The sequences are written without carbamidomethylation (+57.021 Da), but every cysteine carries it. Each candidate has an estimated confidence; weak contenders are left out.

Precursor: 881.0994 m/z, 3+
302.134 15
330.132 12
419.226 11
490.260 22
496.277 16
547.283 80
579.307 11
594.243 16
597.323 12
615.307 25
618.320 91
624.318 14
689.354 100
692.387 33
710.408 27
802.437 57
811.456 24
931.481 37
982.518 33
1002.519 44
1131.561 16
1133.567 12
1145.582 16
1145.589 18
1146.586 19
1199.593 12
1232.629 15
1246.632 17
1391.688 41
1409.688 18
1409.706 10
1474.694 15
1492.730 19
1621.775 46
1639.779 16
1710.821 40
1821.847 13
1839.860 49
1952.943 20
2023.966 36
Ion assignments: 419.23 y(4), 490.26 y(5), 547.28 y(6), 618.32 y(7), 689.35 y(8), 802.44 y(9), 931.48 y(10), 1002.52 y(11), 1131.56 y(12), 496.28 b(5), 597.32 b(6), 710.41 b(7), 811.46 b(8), 982.52 b(10), 1145.58 b(11), 1246.63 b(12), 1409.69 b(13), 1639.78 b(15), 1710.82 b(16), 1839.86 b(17), 1952.94 b(18), 2023.97 b(19), 579.31 b(6)-H2O, 692.39 b(7)-H2O, 1391.69 b(13)-H2O, 1492.73 b(14)-H2O, 1621.78 b(15)-H2O, 1821.85 b(17)-H2O, 302.13 int. TEA, 1146.59 b(11) isotope
Best candidate: PVEGLTITGNYTYTEAELAAGANTGK
Estimated probability: 0.99
Alternatives: nothing close
Chemical formula: C115H181N29O42 | Precursor error: -5.9 ppm | Intensity explained: 87% | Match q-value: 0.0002 | Organism: Caulobacter vibrioides | Order not shown by the fragments: P1-L5, G9-N10, N23-K26

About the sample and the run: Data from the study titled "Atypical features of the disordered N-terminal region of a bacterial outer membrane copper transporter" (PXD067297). The origin of the sample is Caulobacter vibrioides NA1000. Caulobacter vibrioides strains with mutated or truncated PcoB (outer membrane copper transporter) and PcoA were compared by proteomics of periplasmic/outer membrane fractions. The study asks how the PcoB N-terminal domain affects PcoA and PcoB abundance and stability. Experimental condition: strain: NA1000; medium: PYE. Protease for the digest: trypsin. Spectra from timsTOF Pro.